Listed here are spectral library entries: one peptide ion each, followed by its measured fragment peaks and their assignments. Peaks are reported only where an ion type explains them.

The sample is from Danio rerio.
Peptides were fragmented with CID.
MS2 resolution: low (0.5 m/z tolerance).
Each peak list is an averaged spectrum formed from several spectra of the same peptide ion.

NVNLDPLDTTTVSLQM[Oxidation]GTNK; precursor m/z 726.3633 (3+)
419.00 17 y4
441.00 14 b4
497.00 9 y9++
556.00 13 b5
566.00 12 y5
685.60 10 b13++
694.00 22 y6
695.00 9 y6 13C
720.40 100 precursor-H2O+++
749.20 11 b7-NH3
807.20 11 y7
811.20 14 y15++
869.20 18 y16++
880.20 24 b16++
894.20 31 y8
895.20 12 y8 13C
925.80 12 y17++
958.80 9 b18++
982.80 81 y18++
1283.40 23 b12
1284.40 15 b12 13C
Est. probability: 99%

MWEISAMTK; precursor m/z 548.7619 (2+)
290.00 19 a2
318.00 41 b2
379.20 4 y3
447.20 16 b3
532.20 9 a4
537.20 21 y5
539.80 12 precursor-H2O++
560.20 5 b4
647.20 5 b5
650.40 31 y6
651.40 9 y6 13C
779.40 100 y7
780.40 46 y7 13C
965.40 12 y8
966.60 7 y8 13C
Est. probability: 99%

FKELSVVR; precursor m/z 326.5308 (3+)
274.20 91 y2
294.20 13 b5-H2O++
303.20 24 b5++
320.60 100 precursor-H2O+++
352.80 13 b6++
373.20 56 y3
374.40 10 y3 13C
415.80 12 y7++
460.40 9 y4
518.40 10 b4
519.40 4 b4 13C
573.40 4 y5
587.40 4 b5-H2O
605.40 16 b5
606.40 4 b5 13C
Est. probability: 99%

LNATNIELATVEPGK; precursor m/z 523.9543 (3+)
301.20 3 y3
430.40 5 y4
470.80 4 b9++
512.40 14 y5-NH3 or b10-H2O++
514.40 3 b5
518.20 100 precursor-H2O+++
571.00 2 b11++
627.40 2 b6
630.40 6 y6
631.40 3 y6 13C
635.40 3 b12++
756.40 2 b7
Est. probability: 99%

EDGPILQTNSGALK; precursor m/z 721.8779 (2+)
260.20 5 y2
381.20 8 b4-H2O
388.20 9 y4
466.20 75 y9++
475.40 11 y5
494.20 66 b5-H2O
495.20 19 b5-H2O 13C
512.20 9 b5
562.40 7 y11-H2O++
571.40 20 y6-H2O or y11++
589.40 22 y6
600.20 15 y12++
607.40 34 b6-H2O
608.40 15 b6-H2O 13C
625.40 16 b6
672.40 5 y7-H2O
690.40 82 y7
691.40 37 y7 13C
712.80 27 precursor-H2O++
735.40 6 b7-H2O
753.40 7 b7
800.40 16 y8-H2O
818.40 100 y8
819.40 50 y8 13C
836.40 7 b8-H2O
913.60 10 y9-H2O
931.60 93 y9
932.60 52 y9 13C
1279.60 6 b13-NH3
Est. probability: 99%

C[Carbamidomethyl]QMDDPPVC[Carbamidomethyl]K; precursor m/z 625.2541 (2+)
289.00 9 b2
307.20 6 y2
420.20 5 b3
503.20 2 y4
517.20 2 b4-H2O
518.20 3 b4-NH3
535.20 4 b4
600.40 100 y5
601.40 35 y5 13C
616.20 11 precursor-H2O++
632.20 12 b5-H2O
650.20 56 b5
651.20 15 b5 13C
715.40 3 y6
830.40 3 y7
831.40 2 y7 13C
943.40 9 b8
944.60 2 b8 13C
1103.40 3 b9
Est. probability: 99%